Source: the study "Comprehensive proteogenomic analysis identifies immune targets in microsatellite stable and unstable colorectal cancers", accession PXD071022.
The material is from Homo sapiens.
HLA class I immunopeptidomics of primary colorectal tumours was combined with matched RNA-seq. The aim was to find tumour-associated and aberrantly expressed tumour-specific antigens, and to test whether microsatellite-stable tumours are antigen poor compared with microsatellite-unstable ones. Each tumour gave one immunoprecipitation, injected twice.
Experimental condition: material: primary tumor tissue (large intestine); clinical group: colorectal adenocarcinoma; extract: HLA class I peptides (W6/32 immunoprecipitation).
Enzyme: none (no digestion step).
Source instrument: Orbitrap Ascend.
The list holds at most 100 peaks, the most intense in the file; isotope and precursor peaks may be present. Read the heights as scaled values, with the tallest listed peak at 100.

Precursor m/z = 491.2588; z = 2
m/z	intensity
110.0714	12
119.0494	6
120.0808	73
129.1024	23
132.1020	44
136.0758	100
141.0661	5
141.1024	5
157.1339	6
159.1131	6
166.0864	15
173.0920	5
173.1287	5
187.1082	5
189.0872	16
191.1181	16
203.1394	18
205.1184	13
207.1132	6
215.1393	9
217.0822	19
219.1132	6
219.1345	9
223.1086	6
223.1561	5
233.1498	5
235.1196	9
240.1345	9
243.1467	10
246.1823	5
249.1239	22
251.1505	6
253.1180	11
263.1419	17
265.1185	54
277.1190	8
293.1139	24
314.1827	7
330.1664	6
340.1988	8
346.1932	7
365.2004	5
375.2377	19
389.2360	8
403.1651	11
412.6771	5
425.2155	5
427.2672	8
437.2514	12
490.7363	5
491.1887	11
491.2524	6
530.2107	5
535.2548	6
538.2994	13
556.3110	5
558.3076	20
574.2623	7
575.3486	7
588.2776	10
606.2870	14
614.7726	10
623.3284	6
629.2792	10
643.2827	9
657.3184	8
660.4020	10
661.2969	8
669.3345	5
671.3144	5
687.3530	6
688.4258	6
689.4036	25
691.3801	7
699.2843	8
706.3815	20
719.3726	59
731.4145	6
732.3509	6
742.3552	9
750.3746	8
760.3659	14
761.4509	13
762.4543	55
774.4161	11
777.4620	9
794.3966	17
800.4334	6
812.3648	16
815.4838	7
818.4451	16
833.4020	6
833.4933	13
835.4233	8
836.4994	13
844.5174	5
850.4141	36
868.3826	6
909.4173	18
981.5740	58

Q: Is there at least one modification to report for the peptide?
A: None to report.

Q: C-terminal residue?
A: That is leucine or isoleucine (L/I).

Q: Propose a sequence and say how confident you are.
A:
1. YENKALML - firm, 99%

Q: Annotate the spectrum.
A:
ion	m/z
y(1)	132.1020
immonium Y	136.0758
y(2)	263.1419
a(2)	265.1185
b(2)	293.1139
int(NKA)	314.1827
int(NKAL)	427.2672
b(4)	535.2548
b(5)-H2O	588.2776
b(5)	606.2870
y(6)	689.4036
a(6)	691.3801
b(6)	719.3726
y(7)-H2O	800.4334
y(7)	818.4451
b(7)	850.4141